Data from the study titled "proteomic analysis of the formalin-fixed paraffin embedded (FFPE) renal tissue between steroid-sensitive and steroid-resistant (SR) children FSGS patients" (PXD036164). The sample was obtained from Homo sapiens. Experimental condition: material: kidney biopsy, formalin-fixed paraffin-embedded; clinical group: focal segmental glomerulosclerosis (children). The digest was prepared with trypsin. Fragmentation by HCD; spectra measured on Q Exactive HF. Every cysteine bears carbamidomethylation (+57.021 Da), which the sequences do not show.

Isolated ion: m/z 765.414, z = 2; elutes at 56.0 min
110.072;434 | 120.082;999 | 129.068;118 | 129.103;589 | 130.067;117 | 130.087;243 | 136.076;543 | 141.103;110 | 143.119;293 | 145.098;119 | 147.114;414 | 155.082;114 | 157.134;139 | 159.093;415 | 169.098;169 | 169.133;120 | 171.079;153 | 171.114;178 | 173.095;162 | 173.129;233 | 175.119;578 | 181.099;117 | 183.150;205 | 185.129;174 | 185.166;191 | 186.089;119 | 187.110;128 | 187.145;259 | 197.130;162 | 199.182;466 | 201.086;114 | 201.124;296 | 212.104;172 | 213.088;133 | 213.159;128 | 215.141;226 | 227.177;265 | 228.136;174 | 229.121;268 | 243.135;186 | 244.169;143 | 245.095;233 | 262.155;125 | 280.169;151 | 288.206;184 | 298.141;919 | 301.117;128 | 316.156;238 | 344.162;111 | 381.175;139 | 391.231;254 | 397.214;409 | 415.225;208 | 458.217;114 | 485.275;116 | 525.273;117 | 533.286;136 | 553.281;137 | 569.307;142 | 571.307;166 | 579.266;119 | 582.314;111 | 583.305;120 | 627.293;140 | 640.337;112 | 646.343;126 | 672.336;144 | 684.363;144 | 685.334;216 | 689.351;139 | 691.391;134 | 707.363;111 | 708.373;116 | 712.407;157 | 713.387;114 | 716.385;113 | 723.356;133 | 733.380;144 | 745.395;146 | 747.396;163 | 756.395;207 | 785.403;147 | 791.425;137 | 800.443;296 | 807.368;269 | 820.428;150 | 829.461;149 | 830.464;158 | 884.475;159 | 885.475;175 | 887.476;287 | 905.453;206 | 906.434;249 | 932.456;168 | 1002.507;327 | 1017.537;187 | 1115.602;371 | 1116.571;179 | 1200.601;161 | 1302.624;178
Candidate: [Formyl]-SISVIDSPGILSGEK - 90%
Modified residues: formylation on the N-terminus | Formula: C66H112N16O25 | Theoretical neutral mass: 1528.7985 Da | Matched intensity: 25% | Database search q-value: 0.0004 | Species: Homo sapiens | Precursor neutral mass: 1528.813 Da | Order not fixed by the main ion series: S1-I2, P8-I10, L11-E14
Annotated peaks: y1 = 147.11, y5 = 533.29, y8 = 800.44, y9 = 887.48, y10 = 1002.51, y11 = 1115.60, b2 = 229.12, b3 = 316.16, b4 = 415.23, y1-H2O = 129.10, y1-NH3 = 130.09, b3-H2O = 298.14, b4-H2O = 397.21, a2 = 201.12, precursor-H2O++ = 756.40